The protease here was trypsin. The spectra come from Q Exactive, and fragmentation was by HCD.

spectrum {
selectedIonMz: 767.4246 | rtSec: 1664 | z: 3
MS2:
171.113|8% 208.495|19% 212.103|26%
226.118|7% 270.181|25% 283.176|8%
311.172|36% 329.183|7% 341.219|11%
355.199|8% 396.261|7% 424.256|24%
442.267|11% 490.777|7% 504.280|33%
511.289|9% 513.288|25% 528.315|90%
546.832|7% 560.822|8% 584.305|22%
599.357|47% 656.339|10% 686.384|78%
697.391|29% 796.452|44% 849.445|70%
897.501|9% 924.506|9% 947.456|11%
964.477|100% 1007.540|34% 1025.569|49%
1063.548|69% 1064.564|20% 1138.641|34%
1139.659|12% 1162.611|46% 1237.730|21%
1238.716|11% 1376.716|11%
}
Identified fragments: 528.315 y5 | 599.357 y6 | 686.384 y7 | 849.445 y8 | 964.477 y9 | 1063.548 y10 | 1162.611 y11 | 1376.716 y13 | 171.113 b2 | 270.181 b3 | 341.219 b4 | 442.267 b5 | 796.452 b8 | 924.506 b9 | 1025.569 b10 | 513.288 b10 2+ | 1138.641 b11 | 1237.730 b12 | 511.289 y5-NH3 | 947.456 y9-NH3 | 424.256 b5-H2O | 1007.540 b10-H2O | 504.280 b10-H2O 2+ | 560.822 b11-H2O 2+ | 212.103 int PN | 311.172 int PNV | 329.183 int GVAT | 355.199 int PEK | 584.305 int PEKQT | 697.391 int PEKQTI
Likeliest peptide: LGVATPEKQTIVVDYSAPNVAK
How sure: secure, 99%
Mods: none; Chemical formula: C103H170N26O33; Explained intensity: 89%; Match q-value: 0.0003; Neutral mass: 2299.252 Da; Order not fixed by the main ion series: L1-G2, P6-K8, P18-K22